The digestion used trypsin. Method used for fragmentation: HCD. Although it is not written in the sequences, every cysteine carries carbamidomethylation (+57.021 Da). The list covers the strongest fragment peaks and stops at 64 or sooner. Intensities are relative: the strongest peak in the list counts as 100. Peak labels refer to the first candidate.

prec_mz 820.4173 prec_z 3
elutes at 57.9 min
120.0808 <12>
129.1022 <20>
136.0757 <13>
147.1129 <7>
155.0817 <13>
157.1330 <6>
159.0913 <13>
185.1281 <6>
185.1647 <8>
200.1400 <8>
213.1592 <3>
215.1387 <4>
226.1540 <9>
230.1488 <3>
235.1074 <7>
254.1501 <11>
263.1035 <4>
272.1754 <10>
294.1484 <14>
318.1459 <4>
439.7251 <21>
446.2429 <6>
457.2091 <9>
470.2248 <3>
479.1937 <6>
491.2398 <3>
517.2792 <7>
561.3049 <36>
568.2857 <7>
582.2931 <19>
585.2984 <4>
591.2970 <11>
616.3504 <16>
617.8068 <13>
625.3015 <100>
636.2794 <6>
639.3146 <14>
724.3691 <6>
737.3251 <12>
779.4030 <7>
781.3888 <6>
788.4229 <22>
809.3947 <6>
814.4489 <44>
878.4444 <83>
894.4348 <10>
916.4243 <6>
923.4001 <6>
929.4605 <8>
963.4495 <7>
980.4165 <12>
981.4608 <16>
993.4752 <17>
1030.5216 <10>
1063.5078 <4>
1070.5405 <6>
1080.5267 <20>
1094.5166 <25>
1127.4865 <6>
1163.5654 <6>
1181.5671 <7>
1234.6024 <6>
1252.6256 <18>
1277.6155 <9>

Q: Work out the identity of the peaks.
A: 129.1022 y1-18 | 136.0757 imm(Y) | 147.1129 y1 | 155.0817 internal-PG | 157.1330 internal-AI-28 | 185.1281 internal-AI | 200.1400 b2 | 215.1387 internal-IT | 230.1488 y2-64 | 235.1074 internal-AY | 254.1501 internal-PGV | 294.1484 y2 | 318.1459 internal-VM[Oxidation]A | 439.7251 y8^2 | 446.2429 b4 | 457.2091 y3 | 479.1937 internal-PAYM[Oxidation] | 491.2398 b9^2 | 517.2792 b5 | 561.3049 y5-64 | 582.2931 b11-18^2 | 585.2984 internal-PGVPAY | 591.2970 b11^2 | 616.3504 b6 | 617.8068 b12-18^2 | 625.3015 y5 | 724.3691 y6 | 779.4030 b7 | 781.3888 y7 | 814.4489 y8-64 | 878.4444 y8 | 894.4348 b8 | 963.4495 b9-18 | 981.4608 b9 | 993.4752 y9 | 1030.5216 y10-64 | 1063.5078 b10-17 | 1080.5267 b10 | 1094.5166 y10 | 1163.5654 b11-18 | 1234.6024 b12-18 | 1252.6256 b12

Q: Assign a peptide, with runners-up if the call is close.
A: AKVM[Oxidation]AVYDSVTAITDPGVPAYM[Oxidation]K
Confidence: 90%
Close rivals: none

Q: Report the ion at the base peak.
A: The peak at m/z 625.3015 is assigned to y5, which represents the last 5 residues (PAYMK), charge 1+.